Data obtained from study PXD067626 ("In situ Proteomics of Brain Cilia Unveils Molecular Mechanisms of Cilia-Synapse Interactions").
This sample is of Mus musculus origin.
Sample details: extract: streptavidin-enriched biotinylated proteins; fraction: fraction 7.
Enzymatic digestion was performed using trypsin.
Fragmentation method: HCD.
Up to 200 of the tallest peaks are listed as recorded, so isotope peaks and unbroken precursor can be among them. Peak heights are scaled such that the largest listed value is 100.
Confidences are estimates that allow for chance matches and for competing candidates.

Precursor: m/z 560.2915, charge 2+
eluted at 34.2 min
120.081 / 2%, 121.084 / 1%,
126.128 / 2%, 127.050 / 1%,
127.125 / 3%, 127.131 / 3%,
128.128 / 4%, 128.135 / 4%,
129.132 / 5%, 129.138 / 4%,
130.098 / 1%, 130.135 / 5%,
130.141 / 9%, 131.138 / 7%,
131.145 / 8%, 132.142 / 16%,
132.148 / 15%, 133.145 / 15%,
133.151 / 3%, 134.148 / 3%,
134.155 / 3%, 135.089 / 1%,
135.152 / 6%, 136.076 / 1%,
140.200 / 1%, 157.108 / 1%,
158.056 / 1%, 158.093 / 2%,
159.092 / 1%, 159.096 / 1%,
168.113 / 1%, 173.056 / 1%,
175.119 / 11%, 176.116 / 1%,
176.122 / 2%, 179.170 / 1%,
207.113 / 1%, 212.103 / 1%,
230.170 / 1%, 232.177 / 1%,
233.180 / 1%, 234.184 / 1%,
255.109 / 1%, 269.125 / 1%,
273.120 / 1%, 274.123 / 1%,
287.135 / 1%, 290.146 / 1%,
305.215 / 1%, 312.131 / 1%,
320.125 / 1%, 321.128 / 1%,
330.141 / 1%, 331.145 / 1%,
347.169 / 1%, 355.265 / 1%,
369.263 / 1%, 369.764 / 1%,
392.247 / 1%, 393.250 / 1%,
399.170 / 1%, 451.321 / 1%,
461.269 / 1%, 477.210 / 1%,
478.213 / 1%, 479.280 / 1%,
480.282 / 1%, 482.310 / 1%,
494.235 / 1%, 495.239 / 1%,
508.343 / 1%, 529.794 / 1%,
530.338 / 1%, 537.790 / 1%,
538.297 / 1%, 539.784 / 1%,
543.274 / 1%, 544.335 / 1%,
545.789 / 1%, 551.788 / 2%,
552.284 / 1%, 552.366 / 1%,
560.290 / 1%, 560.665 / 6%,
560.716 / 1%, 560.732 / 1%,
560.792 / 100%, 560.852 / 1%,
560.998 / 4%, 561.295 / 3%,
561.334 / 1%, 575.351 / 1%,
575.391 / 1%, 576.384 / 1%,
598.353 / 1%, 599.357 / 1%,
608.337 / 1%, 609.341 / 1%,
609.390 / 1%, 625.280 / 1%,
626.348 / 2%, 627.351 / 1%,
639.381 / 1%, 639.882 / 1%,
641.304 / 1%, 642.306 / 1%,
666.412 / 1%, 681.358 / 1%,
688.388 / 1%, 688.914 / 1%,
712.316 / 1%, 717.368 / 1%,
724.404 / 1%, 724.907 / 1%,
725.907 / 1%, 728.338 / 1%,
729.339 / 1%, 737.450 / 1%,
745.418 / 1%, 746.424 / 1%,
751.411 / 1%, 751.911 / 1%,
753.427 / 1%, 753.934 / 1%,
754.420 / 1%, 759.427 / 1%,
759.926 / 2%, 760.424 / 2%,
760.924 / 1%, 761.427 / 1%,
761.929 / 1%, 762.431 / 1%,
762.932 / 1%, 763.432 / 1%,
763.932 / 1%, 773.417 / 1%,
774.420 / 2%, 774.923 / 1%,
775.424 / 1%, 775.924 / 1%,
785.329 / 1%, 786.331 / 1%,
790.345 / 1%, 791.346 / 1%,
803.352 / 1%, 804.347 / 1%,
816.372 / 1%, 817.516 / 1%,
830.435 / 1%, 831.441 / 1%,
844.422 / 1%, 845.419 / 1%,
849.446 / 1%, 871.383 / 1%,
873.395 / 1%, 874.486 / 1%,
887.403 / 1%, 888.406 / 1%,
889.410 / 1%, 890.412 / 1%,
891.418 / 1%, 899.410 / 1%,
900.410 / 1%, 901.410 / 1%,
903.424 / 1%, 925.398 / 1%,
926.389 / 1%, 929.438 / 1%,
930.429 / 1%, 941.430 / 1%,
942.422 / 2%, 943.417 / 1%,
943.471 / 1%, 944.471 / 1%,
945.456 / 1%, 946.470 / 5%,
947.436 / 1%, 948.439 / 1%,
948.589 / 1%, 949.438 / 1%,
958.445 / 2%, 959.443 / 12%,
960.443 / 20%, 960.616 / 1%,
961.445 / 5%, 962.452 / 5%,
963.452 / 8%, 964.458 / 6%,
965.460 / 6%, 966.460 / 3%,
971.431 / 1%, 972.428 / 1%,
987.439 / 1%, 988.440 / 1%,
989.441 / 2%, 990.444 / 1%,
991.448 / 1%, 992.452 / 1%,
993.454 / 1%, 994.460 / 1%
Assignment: [TMTpro]-SSFFGDR
Match probability: 99%
PTMs: a TMTpro tag on the N-terminus
Precursor error: +0.3 ppm
Protein match: ATP-dependent RNA helicase DDX3X (Ddx3x, Q62167)
Location: 82-88
Taxon: Mus musculus
Observed mass: 1118.568 Da
Residues whose order the peaks leave open: none
Fragment ions: 120.081 -> imm. F | 121.084 -> imm. F isotope | 126.128 -> reporter | 127.125 -> reporter | 127.131 -> reporter | 128.128 -> reporter | 128.135 -> reporter | 129.132 -> reporter | 129.138 -> reporter | 130.135 -> reporter | 130.141 -> reporter | 131.138 -> reporter | 131.145 -> reporter | 132.142 -> reporter | 132.148 -> reporter | 133.145 -> reporter | 133.151 -> reporter | 134.148 -> reporter | 134.155 -> reporter | 135.152 -> reporter | 157.108 -> y1-H2O | 158.093 -> y1-NH3 | 159.096 -> y1-NH3 isotope | 175.119 -> y1 | 176.122 -> y1 isotope | 273.120 -> y2-NH3 | 274.123 -> y2-NH3 isotope | 290.146 -> y2 | 305.215 -> intact tag | 320.125 -> internal-FGD | 330.141 -> y3-NH3 | 331.145 -> y3-NH3 isotope | 347.169 -> y3 | 392.247 -> b1 | 393.250 -> b1 isotope | 461.269 -> b2-H2O | 477.210 -> y4-NH3 | 479.280 -> b2 | 480.282 -> b2 isotope | 494.235 -> y4 | 560.290 -> precursor^2 | 598.353 -> a3 | 608.337 -> b3-H2O | 609.341 -> b3-H2O isotope | 626.348 -> b3 | 641.304 -> y5 | 728.338 -> y6 | 745.418 -> a4 | 773.417 -> b4 | 830.435 -> b5 | 945.456 -> b6